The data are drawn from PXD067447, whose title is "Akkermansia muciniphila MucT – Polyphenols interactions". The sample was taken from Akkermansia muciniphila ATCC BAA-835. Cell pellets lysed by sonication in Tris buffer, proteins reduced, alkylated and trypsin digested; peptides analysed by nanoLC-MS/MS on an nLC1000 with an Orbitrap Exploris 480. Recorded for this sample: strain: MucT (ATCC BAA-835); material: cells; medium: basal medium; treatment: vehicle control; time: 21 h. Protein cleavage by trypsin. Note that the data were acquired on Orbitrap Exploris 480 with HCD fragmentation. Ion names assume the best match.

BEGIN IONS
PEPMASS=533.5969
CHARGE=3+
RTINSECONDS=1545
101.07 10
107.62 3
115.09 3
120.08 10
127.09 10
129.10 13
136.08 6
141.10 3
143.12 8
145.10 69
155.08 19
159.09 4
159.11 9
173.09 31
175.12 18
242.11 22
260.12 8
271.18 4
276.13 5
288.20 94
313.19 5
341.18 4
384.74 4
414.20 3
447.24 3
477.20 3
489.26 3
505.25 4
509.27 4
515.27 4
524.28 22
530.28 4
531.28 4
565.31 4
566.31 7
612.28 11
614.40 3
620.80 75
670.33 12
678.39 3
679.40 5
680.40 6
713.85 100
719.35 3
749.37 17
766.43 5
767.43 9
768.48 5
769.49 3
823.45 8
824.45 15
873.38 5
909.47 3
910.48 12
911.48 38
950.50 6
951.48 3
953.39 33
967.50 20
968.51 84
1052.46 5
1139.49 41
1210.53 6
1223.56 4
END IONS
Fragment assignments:
175.12	y1
288.20	y2
873.38	y7
620.80	y10++
670.33	y11++
713.85	y12++
749.37	y13++
173.09	b2
260.12	b3
271.18	y2-NH3
1223.56	y10-NH3
612.28	y10-NH3++
155.08	b2-H2O
242.11	b3-H2O
341.18	b4-H2O
145.10	a2
120.08	imm(F)
136.08	imm(Y)
Leading candidate: TASVPNRGCYFDLR
Conf.: very strong, 99%
Competing matches: -
Chemical formula: C69H107N21O21S
Theoretical neutral mass: 1597.7671 Da
Mass error: +1.1 ppm
Bond coverage: 7 of 13
Residues the ladder does not order: P5-R7, G8-D12